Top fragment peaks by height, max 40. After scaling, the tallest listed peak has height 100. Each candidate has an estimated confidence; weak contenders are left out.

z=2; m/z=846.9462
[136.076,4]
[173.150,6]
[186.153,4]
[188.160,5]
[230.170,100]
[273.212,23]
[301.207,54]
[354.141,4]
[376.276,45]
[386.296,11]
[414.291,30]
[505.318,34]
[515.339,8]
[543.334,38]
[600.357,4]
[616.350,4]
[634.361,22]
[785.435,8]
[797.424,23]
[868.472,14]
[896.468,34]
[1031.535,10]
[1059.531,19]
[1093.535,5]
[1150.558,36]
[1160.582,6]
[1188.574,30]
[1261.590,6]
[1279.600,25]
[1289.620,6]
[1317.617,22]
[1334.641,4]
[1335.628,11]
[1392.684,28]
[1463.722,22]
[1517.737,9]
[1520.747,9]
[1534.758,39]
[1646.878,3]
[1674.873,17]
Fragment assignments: 376.276 = y1 +K(tmt) | 505.318 = y2 +E | 634.361 = y3 +E | 797.424 = y4 +Y | 1093.535 = y7 +D(-h2o)AQ | 1150.558 = y8 +G | 1279.600 = y9 +E | 1392.684 = y10 +L | 301.207 = b1 +(tmt)-A | 414.291 = b2 +L | 543.334 = b3 +E | 600.357 = b4 +G | 896.468 = b7 +D(-h2o)AQ | 1059.531 = b8 +Y | 1188.574 = b9 +E | 1317.617 = b10 +E | 616.350 = y3-H2O | 1261.590 = y9-H2O | 273.212 = a1 | 386.296 = a2 | 515.339 = a3 | 868.472 = a7 | 1031.535 = a8 | 1160.582 = a9 | 1289.620 = a10 | 354.141 = int GD(-h2o)AQ | 136.076 = immonium Y | 230.170 = whole tag
What it could be:
#1 (tmt)-ALEGD(-h2o)AQYEEK(tmt) [0.85]
Modified residues: a TMT 6/10/11-plex tag on the N-terminus, dehydration on D5 and a TMT 6/10/11-plex tag on K11
Chemical formula: C69[13C]8H119N15[15N]2O25
Calculated monoisotopic mass: 1691.8772 Da
Matched intensity: 82%
Protein's organism: Staphylococcus aureus
Measured neutral mass: 1691.878 Da
Order not shown by the fragments: D5-Q7

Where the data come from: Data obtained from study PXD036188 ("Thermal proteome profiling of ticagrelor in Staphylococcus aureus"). Organism(s): Staphylococcus aureus. Digested with trypsin. The data come from Q Exactive.